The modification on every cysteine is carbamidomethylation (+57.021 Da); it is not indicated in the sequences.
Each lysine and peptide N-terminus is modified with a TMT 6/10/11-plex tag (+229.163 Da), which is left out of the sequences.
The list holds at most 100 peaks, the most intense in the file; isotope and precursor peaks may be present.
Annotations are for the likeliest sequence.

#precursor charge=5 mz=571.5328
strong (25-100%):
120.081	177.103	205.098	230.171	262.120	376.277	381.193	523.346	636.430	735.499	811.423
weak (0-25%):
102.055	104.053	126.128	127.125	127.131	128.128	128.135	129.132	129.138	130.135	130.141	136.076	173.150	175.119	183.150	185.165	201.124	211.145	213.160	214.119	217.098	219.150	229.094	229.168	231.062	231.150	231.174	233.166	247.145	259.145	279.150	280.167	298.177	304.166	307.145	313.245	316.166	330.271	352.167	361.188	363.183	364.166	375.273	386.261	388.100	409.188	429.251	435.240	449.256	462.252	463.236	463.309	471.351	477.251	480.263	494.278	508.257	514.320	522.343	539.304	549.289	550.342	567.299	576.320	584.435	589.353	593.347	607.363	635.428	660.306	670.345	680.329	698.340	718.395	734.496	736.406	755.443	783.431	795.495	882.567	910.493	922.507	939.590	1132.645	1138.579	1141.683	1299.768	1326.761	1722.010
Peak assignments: Imm-E = 102.055; Imm-M = 104.053; reporter ion = 126.128; reporter ion = 127.125; reporter ion = 127.131; reporter ion = 128.128; reporter ion = 128.135; reporter ion = 129.132; reporter ion = 129.138; reporter ion = 130.135; reporter ion = 130.141; Imm-Y = 136.076; intact tag = 230.171; intact tag M+1 = 231.174; y1 = 376.277; b2-18 = 462.252; y2 = 463.309; b2 = 480.263; a3 = 539.304; b3-18 = 549.289; y3 = 550.342; b3 = 567.299; y4-18 = 589.353; y4 = 607.363; a4 = 670.345; b4-18 = 680.329; b4 = 698.340; y5-18 = 718.395; y5 = 736.406; a5 = 783.431; b5 = 811.423; b6 = 910.493; y7 = 922.507; y9 = 1132.645; b8 = 1138.579; b11 = 1722.010
Possible sequences:
* SYSMIVNNLLKPISVEGSSK, 99%
Calculated monoisotopic mass: 2852.6290 Da | Precursor mass error: -0.5 ppm | Bond coverage: 13 of 19 | From protein: Calcyclin-binding protein (CACYBP, Q9HB71) | Organism: Homo sapiens

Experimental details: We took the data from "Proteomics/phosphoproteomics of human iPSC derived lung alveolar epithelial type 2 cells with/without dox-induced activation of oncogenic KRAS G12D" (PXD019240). Derived from Homo sapiens. Sample conditions: strain: iPSC line with NKX2-1 GFP and SFTPC tdTomato reporters; material: iPSC-derived alveolar epithelial type 2 cells; genotype: doxycycline-inducible KRAS G12D in AAVS1; extract: whole proteome; tmt mix: doxycycline vs vehicle. Cleavage enzyme: trypsin. What were the spectra measured on? Q Exactive HF-X. Fragments with a clear isotope pattern were recalculated as singly charged ions.